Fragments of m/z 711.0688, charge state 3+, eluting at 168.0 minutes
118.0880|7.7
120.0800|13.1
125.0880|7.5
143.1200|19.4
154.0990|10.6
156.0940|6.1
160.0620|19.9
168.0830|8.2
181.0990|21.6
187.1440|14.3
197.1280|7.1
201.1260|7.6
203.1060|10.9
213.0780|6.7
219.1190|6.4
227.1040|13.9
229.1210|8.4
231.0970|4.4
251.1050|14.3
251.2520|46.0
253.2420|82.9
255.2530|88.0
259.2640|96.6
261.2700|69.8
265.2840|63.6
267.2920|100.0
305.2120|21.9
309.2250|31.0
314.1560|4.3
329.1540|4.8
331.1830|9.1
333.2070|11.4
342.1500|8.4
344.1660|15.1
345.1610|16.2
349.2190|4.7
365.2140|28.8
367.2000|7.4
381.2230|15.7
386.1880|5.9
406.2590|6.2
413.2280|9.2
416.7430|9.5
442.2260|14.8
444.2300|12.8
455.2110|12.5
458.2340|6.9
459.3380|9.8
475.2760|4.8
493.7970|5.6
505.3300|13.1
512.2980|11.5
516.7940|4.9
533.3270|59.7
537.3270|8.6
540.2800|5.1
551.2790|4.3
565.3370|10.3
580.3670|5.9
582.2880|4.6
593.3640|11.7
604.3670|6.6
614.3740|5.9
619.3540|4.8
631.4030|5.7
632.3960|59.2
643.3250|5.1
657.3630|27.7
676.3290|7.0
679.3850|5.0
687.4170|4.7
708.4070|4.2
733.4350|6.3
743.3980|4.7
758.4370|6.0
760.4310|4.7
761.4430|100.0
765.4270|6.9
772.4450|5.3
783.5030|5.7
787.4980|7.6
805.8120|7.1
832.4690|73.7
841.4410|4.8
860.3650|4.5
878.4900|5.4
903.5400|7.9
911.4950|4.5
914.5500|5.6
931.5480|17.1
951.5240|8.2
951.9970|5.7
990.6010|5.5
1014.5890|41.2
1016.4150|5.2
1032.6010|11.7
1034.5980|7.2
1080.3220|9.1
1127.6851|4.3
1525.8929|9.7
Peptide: (tmtpro)-EVVEAVTIVETPPM(ox)VVV
Estimated probability: 0.75
Lower-ranked matches: (tmtpro)-EVVEAVTIVETP(ox)PMVVV - 0.10; (tmtpro)-EVVEAVTIVETPP(ox)MVVV - 0.10
Too few site-determining ions to place the modification firmly.
Peaks accounted for (top candidate):
118.0880  y1
342.1500  int PPM(ox)
344.1660  int PM(ox)V
406.2590  a1
505.3300  a2
533.3270  b2
614.3740  b3-H2O
632.3960  b3
657.3630  y6
761.4430  b4
832.4690  b5
931.5480  b6
1014.5890  b7-H2O
1032.6010  b7
1127.6851  b8-H2O

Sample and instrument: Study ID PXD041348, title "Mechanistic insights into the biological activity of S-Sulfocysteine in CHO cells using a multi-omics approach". Source species: Cricetulus griseus. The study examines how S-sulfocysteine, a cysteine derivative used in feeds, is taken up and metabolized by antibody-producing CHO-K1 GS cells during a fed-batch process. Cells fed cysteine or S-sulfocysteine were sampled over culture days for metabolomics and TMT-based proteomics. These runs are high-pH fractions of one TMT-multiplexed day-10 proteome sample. Experimental condition: run type: fraction series; strain: CHO-K1 GS; material: cells; extract: tryptic peptides, high pH reversed-phase fraction; fraction: fraction 2. The peptides come from proteins digested with trypsin. Source instrument: timsTOF Pro.